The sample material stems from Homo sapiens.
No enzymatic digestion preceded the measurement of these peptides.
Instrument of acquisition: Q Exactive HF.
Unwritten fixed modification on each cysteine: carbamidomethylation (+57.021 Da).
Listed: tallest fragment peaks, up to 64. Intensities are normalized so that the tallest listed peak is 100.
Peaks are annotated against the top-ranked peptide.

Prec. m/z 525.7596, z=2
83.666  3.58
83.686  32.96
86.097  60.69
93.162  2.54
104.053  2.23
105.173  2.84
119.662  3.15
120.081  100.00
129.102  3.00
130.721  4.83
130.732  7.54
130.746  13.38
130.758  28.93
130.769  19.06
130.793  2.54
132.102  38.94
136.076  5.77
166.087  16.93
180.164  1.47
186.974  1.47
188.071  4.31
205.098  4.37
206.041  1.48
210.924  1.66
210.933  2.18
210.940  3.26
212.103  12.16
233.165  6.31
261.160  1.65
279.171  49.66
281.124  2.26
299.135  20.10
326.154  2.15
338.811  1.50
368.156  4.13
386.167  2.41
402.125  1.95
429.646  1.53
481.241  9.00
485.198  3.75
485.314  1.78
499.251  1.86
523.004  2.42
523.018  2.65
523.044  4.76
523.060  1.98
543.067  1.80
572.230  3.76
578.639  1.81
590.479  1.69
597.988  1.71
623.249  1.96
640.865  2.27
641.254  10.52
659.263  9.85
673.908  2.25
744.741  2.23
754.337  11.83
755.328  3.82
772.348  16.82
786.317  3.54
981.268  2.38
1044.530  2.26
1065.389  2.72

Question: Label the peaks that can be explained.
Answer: 132.102 -> y1, 279.171 -> y2, 485.198 -> b5, 572.230 -> b6, 659.263 -> b7, 772.348 -> b8, 261.160 -> y2-H2O, 641.254 -> b7-H2O, 754.337 -> b8-H2O, 755.328 -> b8-NH3, 212.103 -> internal PN, 281.124 -> internal PNS-H2O, 299.135 -> internal PNS, 386.167 -> internal PNSS, 499.251 -> internal PNSSI, 86.097 -> immonium L/I, 120.081 -> immonium F

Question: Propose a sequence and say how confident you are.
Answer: ASDPNSSIFL, near certain, 99%

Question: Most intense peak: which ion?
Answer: The annotation at m/z 120.081 is immonium F, which stands for the immonium ion of phenylalanine.

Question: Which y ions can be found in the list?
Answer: y1 and y2.